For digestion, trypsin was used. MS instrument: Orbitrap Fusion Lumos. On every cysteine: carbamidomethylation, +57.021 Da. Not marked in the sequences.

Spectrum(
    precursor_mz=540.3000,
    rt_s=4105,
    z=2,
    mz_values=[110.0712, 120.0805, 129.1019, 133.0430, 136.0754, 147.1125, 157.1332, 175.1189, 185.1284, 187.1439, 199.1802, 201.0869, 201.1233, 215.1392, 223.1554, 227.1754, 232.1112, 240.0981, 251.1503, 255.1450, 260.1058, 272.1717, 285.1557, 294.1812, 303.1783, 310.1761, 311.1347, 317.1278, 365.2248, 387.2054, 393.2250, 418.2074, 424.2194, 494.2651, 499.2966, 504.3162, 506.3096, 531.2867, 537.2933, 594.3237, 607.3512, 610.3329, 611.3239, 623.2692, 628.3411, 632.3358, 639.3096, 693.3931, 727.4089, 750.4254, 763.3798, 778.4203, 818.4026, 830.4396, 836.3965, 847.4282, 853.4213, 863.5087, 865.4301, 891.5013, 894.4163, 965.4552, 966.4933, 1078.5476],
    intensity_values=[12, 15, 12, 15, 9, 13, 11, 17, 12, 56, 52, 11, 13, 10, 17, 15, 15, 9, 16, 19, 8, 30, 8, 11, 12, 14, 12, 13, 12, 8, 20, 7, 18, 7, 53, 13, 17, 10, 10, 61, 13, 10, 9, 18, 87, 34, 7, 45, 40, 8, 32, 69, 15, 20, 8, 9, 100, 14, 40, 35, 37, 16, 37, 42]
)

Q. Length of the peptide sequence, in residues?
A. Residue count: 9.

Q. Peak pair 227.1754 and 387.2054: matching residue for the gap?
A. The separation is 160.0300, consistent with cysteine (C) with carbamidomethylation at residue mass 160.0306.

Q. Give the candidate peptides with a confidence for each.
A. ILCVGLNYK [firm, 99%]

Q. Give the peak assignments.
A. 129.1019 is y1-H2O, 133.0430 is Imm-C(cam), 136.0754 is Imm-Y, 147.1125 is y1, 199.1802 is a2, 227.1754 is b2, 285.1557 is int GLN, 310.1761 is y2, 317.1278 is int CVG, 387.2054 is b3, 424.2194 is y3, 594.3237 is y5, 693.3931 is y6, 836.3965 is y7-NH3, 853.4213 is y7
Probably mixed in: AIAHITGGGLVENIPR, charge 3, m/z 539.97; its peaks: 175.1189 is y1, 185.1284 is b2, 272.1717 is y2, 393.2250 is b4, 499.2966 is y4, 506.3096 is b5, 607.3512 is b6, 628.3411 is y5, 727.4089 is y6, 778.4203 is b9, 891.5013 is b10